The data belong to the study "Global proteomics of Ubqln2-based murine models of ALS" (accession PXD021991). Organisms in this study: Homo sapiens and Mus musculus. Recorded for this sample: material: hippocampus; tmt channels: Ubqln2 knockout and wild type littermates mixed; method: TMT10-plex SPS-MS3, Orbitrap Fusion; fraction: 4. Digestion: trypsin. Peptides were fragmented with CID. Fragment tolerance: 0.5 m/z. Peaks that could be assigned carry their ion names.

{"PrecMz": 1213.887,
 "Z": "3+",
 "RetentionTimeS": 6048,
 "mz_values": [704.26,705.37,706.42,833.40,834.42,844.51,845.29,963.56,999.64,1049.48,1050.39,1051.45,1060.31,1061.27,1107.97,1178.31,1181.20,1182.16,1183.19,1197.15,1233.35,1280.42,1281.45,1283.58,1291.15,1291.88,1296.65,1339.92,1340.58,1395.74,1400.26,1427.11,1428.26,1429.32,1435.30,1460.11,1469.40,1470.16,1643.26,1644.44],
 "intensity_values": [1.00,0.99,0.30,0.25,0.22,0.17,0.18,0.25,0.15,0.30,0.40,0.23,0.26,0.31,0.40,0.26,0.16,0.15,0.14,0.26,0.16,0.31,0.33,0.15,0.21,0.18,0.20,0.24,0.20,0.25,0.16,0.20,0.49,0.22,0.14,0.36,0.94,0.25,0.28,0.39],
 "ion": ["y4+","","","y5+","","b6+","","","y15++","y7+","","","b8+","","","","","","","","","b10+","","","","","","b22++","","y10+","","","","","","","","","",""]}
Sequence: (+229.16)-EGTQQASEGYFSQSQEEEFAQSEEPC(+57.02)AK(+229.16) (0.90)
Mods: a TMT 6/10/11-plex tag on the N-terminus, carbamidomethylation on C26 and a TMT 6/10/11-plex tag on K28
Formula: C148[13C]8H233N37[15N]2O59S
Calculated mass: 3638.6361 Da
Intensity explained: 24%
Bonds covered: 9 of 27
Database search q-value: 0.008
Taxon: Mus musculus
Observed mass: 3638.639 Da
Order not shown by the fragments: E1-A6, S7-E8, G9-Y10, F11-Q13, S14-E18, F19-Q21, P25-K28